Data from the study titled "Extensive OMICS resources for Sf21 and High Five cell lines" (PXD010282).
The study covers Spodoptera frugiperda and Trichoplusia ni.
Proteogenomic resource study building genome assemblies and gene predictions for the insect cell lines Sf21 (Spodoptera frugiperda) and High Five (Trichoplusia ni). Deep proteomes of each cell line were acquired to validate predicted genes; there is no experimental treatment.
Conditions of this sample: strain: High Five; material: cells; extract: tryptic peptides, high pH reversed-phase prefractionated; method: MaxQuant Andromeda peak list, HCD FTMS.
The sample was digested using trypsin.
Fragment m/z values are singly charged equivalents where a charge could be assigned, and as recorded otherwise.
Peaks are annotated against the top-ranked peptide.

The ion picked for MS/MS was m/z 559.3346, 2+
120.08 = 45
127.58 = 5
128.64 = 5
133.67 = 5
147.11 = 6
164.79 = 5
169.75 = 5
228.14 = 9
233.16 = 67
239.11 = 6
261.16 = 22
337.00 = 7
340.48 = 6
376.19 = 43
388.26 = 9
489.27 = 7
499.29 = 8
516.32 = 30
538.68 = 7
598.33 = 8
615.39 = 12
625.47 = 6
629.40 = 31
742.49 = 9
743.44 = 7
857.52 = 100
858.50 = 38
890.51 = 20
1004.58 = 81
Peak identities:
- 120.08: imm(F)
- 147.11: y1
- 233.16: a2
- 261.16: b2
- 376.19: b3
- 388.26: y3
- 489.27: b4
- 499.29: y4-NH3
- 516.32: y4
- 629.40: y5
- 742.49: y6
- 857.52: y7
- 1004.58: y8
Best match: IFDLIQQLK [0.99]
Molecular formula: C53H88N12O14
Theoretical neutral mass: 1116.6543 Da
Mass error: +0.3 ppm
Share of listed intensity explained: 75%
Backbone bonds with an ion: 7 of 8
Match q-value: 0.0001
Residues the ladder does not order: Q7-L8